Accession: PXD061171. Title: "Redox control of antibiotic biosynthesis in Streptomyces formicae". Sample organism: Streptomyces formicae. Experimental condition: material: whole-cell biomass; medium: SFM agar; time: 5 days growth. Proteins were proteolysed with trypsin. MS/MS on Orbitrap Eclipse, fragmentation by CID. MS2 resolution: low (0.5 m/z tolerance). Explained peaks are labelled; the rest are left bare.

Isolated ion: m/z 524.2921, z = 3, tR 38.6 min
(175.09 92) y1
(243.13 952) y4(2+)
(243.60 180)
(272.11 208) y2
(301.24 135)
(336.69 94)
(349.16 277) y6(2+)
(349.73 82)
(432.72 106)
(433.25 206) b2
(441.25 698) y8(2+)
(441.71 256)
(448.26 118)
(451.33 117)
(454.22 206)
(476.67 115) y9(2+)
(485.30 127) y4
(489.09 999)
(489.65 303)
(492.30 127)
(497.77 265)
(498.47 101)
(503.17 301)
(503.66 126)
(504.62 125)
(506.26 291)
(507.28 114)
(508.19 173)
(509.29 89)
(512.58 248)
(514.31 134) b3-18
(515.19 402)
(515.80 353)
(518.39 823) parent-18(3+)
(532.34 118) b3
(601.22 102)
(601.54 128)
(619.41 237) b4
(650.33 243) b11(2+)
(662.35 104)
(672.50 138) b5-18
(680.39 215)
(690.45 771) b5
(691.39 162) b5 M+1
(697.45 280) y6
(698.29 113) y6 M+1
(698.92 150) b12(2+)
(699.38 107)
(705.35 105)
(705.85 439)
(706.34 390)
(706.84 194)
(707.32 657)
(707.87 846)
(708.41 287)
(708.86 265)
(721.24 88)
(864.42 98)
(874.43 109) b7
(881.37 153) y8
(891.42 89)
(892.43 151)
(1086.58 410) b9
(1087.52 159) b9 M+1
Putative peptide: [+304.2071]-GAVSAPSPDGRPR (99%)
Mods: a TMTpro tag on the N-terminus
Formula: C60[13C]7H112N20[15N]2O21
Calculated monoisotopic mass: 1569.8548 Da
Mass error: -0.2 ppm
Share of listed intensity explained: 41%
Backbone bonds with an ion: 8 of 12
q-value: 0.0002
Species: Streptomyces formicae